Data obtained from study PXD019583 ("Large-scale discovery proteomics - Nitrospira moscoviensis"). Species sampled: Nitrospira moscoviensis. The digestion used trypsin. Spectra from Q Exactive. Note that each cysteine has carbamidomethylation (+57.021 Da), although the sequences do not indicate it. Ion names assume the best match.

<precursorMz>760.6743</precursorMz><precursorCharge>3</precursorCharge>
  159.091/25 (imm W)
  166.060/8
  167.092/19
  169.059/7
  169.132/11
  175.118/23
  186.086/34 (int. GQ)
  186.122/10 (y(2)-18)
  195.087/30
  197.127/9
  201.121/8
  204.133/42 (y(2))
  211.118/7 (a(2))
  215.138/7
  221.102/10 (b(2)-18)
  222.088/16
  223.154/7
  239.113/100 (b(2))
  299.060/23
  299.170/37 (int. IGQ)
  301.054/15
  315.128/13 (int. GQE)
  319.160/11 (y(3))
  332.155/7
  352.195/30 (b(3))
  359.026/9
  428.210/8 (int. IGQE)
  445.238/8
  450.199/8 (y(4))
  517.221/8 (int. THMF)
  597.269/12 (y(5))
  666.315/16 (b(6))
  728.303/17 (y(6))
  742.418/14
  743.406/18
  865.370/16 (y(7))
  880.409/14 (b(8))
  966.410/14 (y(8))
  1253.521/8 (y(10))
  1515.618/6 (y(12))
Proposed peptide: THIGQEVDFTWTHMFMDGK
Estimated probability: 0.99
Modified residues: none
Molecular formula: C102H146N26O30S2
Monoisotopic mass: 2279.0140 Da
Protein's organism: Nitrospira moscoviensis
Order taken from the database: T1-H2, G4-E6, T10-W11, G18-K19